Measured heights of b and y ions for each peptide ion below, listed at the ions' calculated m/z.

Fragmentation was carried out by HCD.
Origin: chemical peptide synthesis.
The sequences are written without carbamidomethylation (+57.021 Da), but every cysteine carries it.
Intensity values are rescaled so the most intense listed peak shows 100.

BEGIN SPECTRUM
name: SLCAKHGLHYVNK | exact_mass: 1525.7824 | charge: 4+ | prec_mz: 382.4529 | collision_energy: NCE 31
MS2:
(147.1128,47) <y(1)>;(201.1234,33) <b(2)>;(261.1557,74) <y(2)>;(323.1751,10) <y(8)+++>
(330.6768,49) <y(5)++>;(360.2242,36) <y(3)>;(365.8734,2) <y(9)+++>;(387.2189,4) <y(6)++>
(389.5525,7) <y(10)+++>;(415.7296,18) <y(7)++>;(434.2289,6) <b(8)++>;(442.8960,100) <y(11)+++>
(480.5907,17) <y(12)+++>;(502.7584,11) <b(9)++>;(523.2875,56) <y(4)>;(548.3065,16) <y(9)++>
(583.8251,17) <y(10)++>;(660.3464,23) <y(5)>;(663.8404,20) <y(11)++>;(773.4304,4) <y(6)>
(830.4519,14) <y(7)>;(967.5108,12) <y(8)>
END SPECTRUM

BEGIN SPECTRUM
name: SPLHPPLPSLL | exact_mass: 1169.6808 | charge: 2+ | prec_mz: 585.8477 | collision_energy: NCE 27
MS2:
(132.1019,18) <y(1)>;(185.0921,8) <b(2)>;(245.1860,31) <y(2)>;(298.1761,10) <b(3)>
(332.2180,2) <y(3)>;(371.7159,4) <b(7)++>;(420.2423,14) <b(8)++>;(429.2708,58) <y(4)>
(435.2350,28) <b(4)>;(463.7584,31) <b(9)++>;(520.3004,22) <b(10)++>;(532.2878,2) <b(5)>
(542.3317,3) <y(10)++>;(629.3406,2) <b(6)>;(639.4076,1) <y(6)>;(736.4603,16) <y(7)>
(742.4246,100) <b(7)>;(839.4774,3) <b(8)>;(873.5193,3) <y(8)>;(926.5094,62) <b(9)>
(986.6033,4) <y(9)>;(1039.5935,29) <b(10)>
END SPECTRUM

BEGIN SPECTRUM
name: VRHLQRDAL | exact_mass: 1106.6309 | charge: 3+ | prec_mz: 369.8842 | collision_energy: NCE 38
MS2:
(132.1019,27) <y(1)>;(197.1215,25) <b(3)++>;(203.1390,5) <y(2)>;(253.6635,2) <b(4)++>
(256.1768,100) <b(2)>;(317.6928,12) <b(5)++>;(393.2357,81) <b(3)>;(395.7434,12) <b(6)++>
(453.2568,83) <b(7)++>;(474.2671,22) <y(4)>;(488.7754,3) <b(8)++>;(504.7885,5) <y(8)++>
(506.3198,20) <b(4)>;(602.3256,71) <y(5)>;(634.3784,8) <b(5)>;(715.4097,28) <y(6)>
(852.4686,4) <y(7)>
END SPECTRUM

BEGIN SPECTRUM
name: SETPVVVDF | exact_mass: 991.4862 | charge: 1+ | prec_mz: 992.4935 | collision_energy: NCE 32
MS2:
(281.1132,44) <y(2)>;(318.1296,82) <b(3)>;(514.2507,98) <b(5)>;(613.3192,100) <b(6)>
(675.3712,81) <y(6)>
END SPECTRUM

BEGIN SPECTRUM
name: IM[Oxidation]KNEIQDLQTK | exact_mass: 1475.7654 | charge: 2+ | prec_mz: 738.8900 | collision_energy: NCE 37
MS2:
(147.1128,36) <y(1)>;(248.1605,100) <y(2)>;(261.1267,45) <b(2)>;(376.2191,37) <y(3)>
(389.2217,7) <b(3)>;(423.2400,2) <y(7)++>;(437.2286,2) <b(7)++>;(489.3031,73) <y(4)>
(494.7420,10) <b(8)++>;(503.2646,8) <b(4)>;(551.2841,11) <b(9)++>;(604.3301,55) <y(5)>
(608.8303,20) <y(10)++>;(632.3073,14) <b(5)>;(682.3480,9) <y(11)++>;(732.3887,49) <y(6)>
(745.3913,6) <b(6)>;(845.4727,47) <y(7)>;(873.4499,2) <b(7)>;(974.5153,35) <y(8)>
(988.4768,6) <b(8)>;(1088.5582,63) <y(9)>;(1101.5609,2) <b(9)>;(1216.6532,37) <y(10)>
END SPECTRUM

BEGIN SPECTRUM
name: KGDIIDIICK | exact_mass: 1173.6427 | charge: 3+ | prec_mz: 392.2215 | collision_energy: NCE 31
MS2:
(147.1128,79) <y(1)>;(301.1506,37) <b(3)>;(307.1435,100) <y(2)>;(414.2347,77) <b(4)>
(420.2275,50) <y(3)>;(527.3188,7) <b(5)>;(533.3116,17) <y(4)>;(642.3457,26) <b(6)>
(648.3385,22) <y(5)>
END SPECTRUM

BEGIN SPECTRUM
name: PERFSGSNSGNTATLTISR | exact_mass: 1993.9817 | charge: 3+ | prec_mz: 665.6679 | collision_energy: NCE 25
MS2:
(175.1190,9) <y(1)>;(262.1510,15) <y(2)>;(375.2350,11) <y(3)>;(438.2039,11) <b(8)++>
(476.2827,49) <y(4)>;(481.7200,19) <b(9)++>;(510.2307,10) <b(10)++>;(567.2521,37) <b(11)++>
(589.3668,34) <y(5)>;(617.3042,8) <b(5)>;(617.7760,51) <b(12)++>;(653.2946,25) <b(13)++>
(690.4145,100) <y(6)>;(761.4516,69) <y(7)>;(862.4993,29) <y(8)>;(875.4006,21) <b(8)>
(962.4326,10) <b(9)>;(976.5422,19) <y(9)>;(1019.4541,13) <b(10)>;(1033.5636,9) <y(10)>
END SPECTRUM

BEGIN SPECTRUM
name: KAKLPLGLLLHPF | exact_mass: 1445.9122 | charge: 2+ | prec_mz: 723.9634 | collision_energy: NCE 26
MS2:
(166.0863,13) <y(1)>;(200.1394,11) <b(2)>;(263.1390,100) <y(2)>;(328.2343,14) <b(3)>
(400.1979,15) <y(3)>;(441.3184,48) <b(4)>;(503.8078,4) <y(9)++>;(513.2820,4) <y(4)>
(524.3680,4) <b(10)++>;(592.8975,65) <b(11)++>;(624.3973,12) <y(11)++>;(626.3661,4) <y(5)>
(641.4239,7) <b(12)++>;(659.9159,10) <y(12)++>;(796.4716,7) <y(7)>;(821.5607,3) <b(8)>
(909.5557,3) <y(8)>;(1006.6084,82) <y(9)>;(1047.7289,21) <b(10)>;(1119.6925,10) <y(10)>
(1184.7877,49) <b(11)>;(1247.7875,3) <y(11)>
END SPECTRUM

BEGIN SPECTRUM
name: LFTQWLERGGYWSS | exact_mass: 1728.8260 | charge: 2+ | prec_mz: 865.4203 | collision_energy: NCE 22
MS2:
(193.0819,21) <y(2)>;(261.1598,28) <b(2)>;(362.2074,9) <b(3)>;(379.1612,62) <y(3)>
(490.2660,11) <b(4)>;(542.2245,10) <y(4)>;(594.8116,2) <b(10)++>;(599.2460,2) <y(5)>
(656.2675,15) <y(6)>;(676.3433,56) <b(11)++>;(676.3453,56) <b(5)>;(684.8202,12) <y(11)++>
(735.3441,37) <y(12)++>;(769.3830,91) <b(12)++>;(789.4294,19) <b(6)>;(808.8782,3) <y(13)++>
(812.3686,31) <y(7)>;(812.8990,100) <b(13)++>;(918.4720,11) <b(7)>;(941.4112,38) <y(8)>
(1054.4952,43) <y(9)>;(1074.5731,34) <b(8)>;(1131.5946,10) <b(9)>;(1188.6160,26) <b(10)>
(1240.5746,38) <y(10)>;(1351.6793,98) <b(11)>;(1368.6332,10) <y(11)>;(1469.6808,15) <y(12)>
(1537.7587,13) <b(12)>
END SPECTRUM

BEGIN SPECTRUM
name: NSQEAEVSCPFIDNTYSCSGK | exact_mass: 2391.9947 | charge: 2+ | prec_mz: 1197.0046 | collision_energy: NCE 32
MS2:
(147.1128,3) <y(1)>;(202.0822,12) <b(2)>;(204.1343,10) <y(2)>;(291.1663,18) <y(3)>
(330.1408,44) <b(3)>;(451.1969,29) <y(4)>;(459.1834,46) <b(4)>;(530.2205,26) <b(5)>
(538.2290,59) <y(5)>;(659.2631,36) <b(6)>;(694.8112,3) <y(12)++>;(701.2923,41) <y(6)>
(758.3315,19) <b(7)>;(802.3400,28) <y(7)>;(845.3635,6) <b(8)>;(916.3829,51) <y(8)>
(1005.3942,2) <b(9)>;(1031.4098,64) <y(9)>;(1144.4939,26) <y(10)>;(1291.5624,8) <y(11)>
(1388.6151,100) <y(12)>;(1548.6458,21) <y(13)>;(1635.6777,45) <y(14)>;(1734.7462,17) <y(15)>
(1863.7888,6) <y(16)>;(1934.8259,5) <y(17)>
END SPECTRUM